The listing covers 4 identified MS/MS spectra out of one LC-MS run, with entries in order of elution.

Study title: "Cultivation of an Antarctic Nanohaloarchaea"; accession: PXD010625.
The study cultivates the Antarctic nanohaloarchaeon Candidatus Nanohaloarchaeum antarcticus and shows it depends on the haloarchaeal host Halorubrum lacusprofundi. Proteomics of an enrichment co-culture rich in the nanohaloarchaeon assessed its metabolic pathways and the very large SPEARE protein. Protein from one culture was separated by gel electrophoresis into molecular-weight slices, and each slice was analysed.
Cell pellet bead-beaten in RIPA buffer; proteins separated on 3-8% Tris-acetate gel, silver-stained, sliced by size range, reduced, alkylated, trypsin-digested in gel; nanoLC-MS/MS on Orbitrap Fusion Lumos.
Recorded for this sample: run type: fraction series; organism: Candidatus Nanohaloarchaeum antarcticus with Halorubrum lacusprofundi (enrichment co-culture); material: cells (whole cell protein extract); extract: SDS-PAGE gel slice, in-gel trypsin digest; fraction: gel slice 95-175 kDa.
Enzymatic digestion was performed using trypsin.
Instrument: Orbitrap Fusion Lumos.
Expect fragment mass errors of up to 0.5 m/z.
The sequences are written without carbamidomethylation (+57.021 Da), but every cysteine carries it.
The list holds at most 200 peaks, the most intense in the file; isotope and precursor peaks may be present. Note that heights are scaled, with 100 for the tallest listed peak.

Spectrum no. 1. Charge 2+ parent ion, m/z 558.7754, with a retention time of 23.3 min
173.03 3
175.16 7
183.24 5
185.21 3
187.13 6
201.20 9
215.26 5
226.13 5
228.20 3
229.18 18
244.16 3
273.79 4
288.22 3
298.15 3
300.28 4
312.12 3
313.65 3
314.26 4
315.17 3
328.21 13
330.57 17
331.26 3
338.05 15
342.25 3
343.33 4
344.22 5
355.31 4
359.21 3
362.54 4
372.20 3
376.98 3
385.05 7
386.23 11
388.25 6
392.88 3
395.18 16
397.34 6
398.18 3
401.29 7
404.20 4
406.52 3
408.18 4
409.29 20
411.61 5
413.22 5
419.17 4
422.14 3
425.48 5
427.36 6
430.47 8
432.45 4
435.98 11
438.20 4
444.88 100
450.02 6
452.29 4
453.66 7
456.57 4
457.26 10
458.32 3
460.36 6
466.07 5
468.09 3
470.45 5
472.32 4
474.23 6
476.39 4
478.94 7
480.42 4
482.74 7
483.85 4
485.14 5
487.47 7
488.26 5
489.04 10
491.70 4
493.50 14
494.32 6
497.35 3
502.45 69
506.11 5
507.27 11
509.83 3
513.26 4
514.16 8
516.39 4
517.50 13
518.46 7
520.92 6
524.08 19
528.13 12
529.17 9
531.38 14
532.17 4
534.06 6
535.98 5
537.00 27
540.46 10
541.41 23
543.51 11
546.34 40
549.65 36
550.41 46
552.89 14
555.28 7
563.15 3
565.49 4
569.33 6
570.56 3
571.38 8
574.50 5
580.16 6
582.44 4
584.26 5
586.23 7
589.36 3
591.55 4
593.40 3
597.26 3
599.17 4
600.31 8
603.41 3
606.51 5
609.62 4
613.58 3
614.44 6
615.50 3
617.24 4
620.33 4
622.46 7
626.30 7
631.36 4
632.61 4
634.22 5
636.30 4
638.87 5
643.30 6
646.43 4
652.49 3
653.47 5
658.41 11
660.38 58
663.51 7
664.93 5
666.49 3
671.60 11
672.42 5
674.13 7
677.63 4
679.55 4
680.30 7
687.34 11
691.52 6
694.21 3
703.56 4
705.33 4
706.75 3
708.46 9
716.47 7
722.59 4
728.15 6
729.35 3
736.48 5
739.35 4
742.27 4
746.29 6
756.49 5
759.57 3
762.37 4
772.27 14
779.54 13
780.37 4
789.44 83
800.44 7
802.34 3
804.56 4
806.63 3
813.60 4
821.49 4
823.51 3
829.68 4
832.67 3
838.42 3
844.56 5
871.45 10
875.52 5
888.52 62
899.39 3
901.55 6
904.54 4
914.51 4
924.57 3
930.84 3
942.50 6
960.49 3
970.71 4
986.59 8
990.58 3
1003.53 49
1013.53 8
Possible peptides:
1. IDVENYAHR, 90%
Calculated monoisotopic mass: 1115.5360 Da | Order not fixed by the main ion series: Y6-H8
Peak annotations:
y1 175.16
a2 201.20
b2 229.18
a3 300.28
b3 328.21
y6^2 395.18
y7^2 444.88
b4 457.26
b4 iso1 458.32
y8^2 502.45
y4 546.34
p-H2O^2 549.65
b5 571.38
y5 660.38
y6 789.44
y7-NH3 871.45
y7 888.52
b8 942.50
y8 1003.53

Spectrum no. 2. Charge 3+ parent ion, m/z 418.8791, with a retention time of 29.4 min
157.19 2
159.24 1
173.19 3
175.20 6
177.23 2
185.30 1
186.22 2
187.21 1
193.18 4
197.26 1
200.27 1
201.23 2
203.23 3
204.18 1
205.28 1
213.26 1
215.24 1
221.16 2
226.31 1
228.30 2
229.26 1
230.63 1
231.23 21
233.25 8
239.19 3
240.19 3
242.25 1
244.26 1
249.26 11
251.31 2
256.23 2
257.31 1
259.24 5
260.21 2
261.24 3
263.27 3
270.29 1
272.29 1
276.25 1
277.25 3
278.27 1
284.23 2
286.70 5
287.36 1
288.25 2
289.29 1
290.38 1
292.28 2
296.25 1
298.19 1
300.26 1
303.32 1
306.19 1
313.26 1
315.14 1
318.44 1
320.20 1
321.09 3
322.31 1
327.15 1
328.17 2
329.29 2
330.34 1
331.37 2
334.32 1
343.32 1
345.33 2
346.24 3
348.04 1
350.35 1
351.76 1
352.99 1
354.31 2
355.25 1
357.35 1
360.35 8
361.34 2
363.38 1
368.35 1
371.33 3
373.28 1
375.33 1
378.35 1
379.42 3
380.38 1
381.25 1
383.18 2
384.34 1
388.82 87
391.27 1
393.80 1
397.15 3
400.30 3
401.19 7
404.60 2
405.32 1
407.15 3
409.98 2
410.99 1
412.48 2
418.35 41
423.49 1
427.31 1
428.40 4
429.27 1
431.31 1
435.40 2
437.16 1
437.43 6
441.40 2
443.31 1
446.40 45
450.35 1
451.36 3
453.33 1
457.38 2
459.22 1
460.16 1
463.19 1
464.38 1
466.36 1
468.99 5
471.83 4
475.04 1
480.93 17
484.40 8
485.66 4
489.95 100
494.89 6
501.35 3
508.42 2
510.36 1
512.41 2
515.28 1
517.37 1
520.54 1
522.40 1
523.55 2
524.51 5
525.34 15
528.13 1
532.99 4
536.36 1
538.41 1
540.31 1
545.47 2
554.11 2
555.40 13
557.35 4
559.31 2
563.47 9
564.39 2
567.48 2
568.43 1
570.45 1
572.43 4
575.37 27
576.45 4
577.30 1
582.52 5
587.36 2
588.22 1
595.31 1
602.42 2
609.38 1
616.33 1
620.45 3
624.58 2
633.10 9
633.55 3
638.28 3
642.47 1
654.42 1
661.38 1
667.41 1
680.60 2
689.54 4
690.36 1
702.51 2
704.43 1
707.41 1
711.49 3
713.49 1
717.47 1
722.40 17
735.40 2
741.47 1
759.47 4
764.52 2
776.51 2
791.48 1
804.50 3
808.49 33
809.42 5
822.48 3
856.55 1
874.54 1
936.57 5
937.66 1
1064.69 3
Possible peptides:
1. EFSDGFAGLRR, 99%
Calculated monoisotopic mass: 1253.6153 Da | Order not fixed by the main ion series: G8-R10
Peak annotations:
y1 175.20
a2 249.26
b2 277.25
y5^2 286.70
y6^2 360.35
y7^2 388.82
y8^2 446.40
y9-H2O^2 480.93
y9^2 489.95
y4 501.35
y10^2 563.47
y5 572.43

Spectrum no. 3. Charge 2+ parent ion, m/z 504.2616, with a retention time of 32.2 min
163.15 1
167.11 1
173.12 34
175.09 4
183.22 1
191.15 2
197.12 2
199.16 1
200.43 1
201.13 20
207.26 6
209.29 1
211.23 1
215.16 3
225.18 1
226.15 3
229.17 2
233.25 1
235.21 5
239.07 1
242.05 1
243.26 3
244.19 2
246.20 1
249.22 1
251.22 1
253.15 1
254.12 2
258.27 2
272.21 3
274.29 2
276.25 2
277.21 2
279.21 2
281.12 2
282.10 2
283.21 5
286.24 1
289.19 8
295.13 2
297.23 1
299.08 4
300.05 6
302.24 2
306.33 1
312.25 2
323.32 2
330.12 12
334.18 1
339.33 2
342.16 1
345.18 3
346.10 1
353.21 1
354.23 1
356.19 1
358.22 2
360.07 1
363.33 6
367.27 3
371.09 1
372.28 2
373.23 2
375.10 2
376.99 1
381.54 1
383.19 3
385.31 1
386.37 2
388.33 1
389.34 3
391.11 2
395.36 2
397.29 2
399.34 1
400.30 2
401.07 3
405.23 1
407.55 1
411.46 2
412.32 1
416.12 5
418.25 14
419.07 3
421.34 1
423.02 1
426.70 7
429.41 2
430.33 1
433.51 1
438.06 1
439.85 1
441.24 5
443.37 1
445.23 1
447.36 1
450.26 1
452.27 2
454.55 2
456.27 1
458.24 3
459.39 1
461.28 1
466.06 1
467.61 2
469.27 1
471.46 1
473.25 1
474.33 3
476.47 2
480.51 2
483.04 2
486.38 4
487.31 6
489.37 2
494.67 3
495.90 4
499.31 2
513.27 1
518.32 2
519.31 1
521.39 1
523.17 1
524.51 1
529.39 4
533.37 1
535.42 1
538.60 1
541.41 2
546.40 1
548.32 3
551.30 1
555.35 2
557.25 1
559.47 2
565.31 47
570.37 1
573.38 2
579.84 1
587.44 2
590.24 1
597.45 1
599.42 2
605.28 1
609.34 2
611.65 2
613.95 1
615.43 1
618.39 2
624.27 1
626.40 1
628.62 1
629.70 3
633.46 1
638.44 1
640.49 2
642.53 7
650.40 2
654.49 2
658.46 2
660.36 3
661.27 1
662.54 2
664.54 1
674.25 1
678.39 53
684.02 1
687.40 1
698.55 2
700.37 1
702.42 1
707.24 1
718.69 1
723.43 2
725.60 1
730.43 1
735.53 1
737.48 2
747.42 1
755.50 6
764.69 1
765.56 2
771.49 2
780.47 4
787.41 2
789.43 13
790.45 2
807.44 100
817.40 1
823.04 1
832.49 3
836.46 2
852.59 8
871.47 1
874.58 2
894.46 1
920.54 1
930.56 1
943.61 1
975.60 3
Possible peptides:
1. SLELFENR, 95%
Calculated monoisotopic mass: 1006.5084 Da | Order not fixed by the main ion series: S1-L2
Peak annotations:
a2 173.12
y1 175.09
b2 201.13
y2 289.19
b3 330.12
y3 418.25
y3 iso1 419.07
y4-NH3 548.32
y4 565.31
y5-H2O 660.36
y5-H2O iso1 661.27
y5 678.39
y6-H2O 789.43
y6 807.44

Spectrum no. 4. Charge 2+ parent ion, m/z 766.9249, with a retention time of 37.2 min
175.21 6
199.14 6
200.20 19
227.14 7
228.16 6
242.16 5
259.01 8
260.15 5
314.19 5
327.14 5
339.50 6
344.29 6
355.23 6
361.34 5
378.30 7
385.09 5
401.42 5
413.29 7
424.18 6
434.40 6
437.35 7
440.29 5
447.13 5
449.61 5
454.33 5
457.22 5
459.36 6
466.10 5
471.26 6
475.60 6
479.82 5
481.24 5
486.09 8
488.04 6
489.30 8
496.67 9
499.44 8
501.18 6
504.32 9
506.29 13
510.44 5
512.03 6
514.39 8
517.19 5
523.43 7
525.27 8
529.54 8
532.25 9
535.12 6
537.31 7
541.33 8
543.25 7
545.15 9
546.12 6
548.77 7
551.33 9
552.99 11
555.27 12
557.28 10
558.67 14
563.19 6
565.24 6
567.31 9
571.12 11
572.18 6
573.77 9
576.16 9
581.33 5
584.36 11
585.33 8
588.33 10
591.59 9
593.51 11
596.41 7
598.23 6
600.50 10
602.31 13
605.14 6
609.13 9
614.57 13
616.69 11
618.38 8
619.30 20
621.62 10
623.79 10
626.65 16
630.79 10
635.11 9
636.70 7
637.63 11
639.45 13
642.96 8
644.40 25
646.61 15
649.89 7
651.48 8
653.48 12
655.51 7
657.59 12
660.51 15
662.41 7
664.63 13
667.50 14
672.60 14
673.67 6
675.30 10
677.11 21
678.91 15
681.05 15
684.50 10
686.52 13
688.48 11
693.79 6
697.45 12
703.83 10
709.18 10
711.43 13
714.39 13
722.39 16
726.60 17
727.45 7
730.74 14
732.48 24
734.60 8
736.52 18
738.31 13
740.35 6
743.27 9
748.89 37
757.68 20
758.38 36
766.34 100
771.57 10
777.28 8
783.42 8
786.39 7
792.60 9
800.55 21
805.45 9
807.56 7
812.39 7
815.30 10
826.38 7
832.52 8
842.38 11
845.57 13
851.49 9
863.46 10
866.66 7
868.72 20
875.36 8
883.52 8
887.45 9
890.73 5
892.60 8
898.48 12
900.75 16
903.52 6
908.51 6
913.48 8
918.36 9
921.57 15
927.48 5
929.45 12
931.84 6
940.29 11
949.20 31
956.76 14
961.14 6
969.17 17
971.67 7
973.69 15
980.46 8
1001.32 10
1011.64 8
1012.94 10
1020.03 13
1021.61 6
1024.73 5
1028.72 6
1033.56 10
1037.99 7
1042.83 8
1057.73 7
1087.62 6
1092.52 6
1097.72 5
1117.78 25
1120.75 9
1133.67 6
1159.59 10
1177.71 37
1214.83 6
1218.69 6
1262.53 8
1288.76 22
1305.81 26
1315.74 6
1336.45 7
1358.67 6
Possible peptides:
1. NIQGFQLLLQSGSK, 90%
Calculated monoisotopic mass: 1531.8358 Da | Order not fixed by the main ion series: N1-I2, S11-K14
Peak annotations:
a2 200.20
y4 378.30
b4 413.29
y5 506.29
b5-NH3 543.25
y6 619.30
y12^2 653.48
b6 688.48
y7 732.48
p-H2O^2 758.38
b7-H2O 783.42
y8 845.57
y9 973.69
y10 1120.75
y11 1177.71
y12 1305.81